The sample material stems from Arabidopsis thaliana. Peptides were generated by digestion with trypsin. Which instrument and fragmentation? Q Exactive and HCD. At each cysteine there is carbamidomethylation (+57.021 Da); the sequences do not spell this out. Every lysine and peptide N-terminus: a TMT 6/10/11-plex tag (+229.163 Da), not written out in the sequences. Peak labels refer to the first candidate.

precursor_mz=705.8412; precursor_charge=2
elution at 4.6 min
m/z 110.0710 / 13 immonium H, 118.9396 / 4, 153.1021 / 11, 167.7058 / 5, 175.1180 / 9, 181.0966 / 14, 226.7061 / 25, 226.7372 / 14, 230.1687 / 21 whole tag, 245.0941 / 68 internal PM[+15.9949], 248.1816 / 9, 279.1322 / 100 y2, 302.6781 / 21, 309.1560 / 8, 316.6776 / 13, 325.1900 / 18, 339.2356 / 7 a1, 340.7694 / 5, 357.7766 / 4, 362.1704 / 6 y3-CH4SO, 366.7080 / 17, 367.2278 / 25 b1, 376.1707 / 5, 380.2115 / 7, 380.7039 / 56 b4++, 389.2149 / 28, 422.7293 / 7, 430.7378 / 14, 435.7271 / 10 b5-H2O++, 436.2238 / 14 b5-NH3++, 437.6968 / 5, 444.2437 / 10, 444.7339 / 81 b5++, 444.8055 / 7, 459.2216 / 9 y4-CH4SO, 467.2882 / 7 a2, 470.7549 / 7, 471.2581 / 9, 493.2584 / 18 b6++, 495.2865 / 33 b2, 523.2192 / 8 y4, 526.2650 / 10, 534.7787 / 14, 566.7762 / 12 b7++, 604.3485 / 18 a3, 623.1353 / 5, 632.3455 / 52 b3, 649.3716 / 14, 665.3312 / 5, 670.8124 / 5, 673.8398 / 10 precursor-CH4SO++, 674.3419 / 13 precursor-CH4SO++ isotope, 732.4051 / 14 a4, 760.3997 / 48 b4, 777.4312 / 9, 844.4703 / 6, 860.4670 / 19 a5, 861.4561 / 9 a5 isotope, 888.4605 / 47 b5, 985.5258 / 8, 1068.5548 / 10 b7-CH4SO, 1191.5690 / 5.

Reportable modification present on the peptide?
Reportable modification: yes; oxidation on M7.

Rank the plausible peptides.
- HQHQQPM[+15.9949]PY	confident

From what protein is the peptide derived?
Polyadenylate-binding protein 4 (PAB4, O22173), residues 503 to 511; the same sequence is also encoded elsewhere (other genes: 1).

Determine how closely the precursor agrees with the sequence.
Computed m/z 705.8429, giving -2.5 ppm error.